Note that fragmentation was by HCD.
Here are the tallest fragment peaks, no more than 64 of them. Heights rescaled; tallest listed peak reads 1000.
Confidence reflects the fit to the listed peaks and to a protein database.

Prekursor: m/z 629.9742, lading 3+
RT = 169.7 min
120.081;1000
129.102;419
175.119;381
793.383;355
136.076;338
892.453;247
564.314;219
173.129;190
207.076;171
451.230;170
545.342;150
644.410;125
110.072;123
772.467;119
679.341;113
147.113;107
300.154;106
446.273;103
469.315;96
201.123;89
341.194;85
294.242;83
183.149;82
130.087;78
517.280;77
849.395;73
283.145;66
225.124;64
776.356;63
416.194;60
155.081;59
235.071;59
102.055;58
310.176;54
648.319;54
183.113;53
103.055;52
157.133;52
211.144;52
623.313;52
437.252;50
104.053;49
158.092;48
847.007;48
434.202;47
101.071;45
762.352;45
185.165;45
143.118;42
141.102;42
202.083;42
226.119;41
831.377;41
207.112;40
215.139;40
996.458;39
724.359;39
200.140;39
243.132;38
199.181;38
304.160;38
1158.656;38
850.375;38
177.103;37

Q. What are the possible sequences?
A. KAM[+15.9949]GIMNSFVNDIFER, very likely; KAMGIM[+15.9949]NSFVNDIFER, long shot
The peaks do not settle the modification site.

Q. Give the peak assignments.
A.
102.055	E immonium
104.053	M immonium
120.081	F immonium
158.092	y1-NH3+
175.119	y1+
183.113	b2-NH3+
200.140	b2+
202.083	int NS
226.119	y3++
304.160	y2+
416.194	b8-H2O++
434.202	y3-NH3+
451.230	y3+
517.280	b5+
564.314	y4+
648.319	b6+
679.341	y5+
776.356	y6-NH3+
793.383	y6+
831.377	b8-H2O+
849.395	b8+
892.453	y7+
996.458	b9+

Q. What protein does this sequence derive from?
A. Histone H2B type 3-B (H2BC26, Q8N257), residues 58 to 73; the same sequence is also encoded elsewhere (other genes: 13).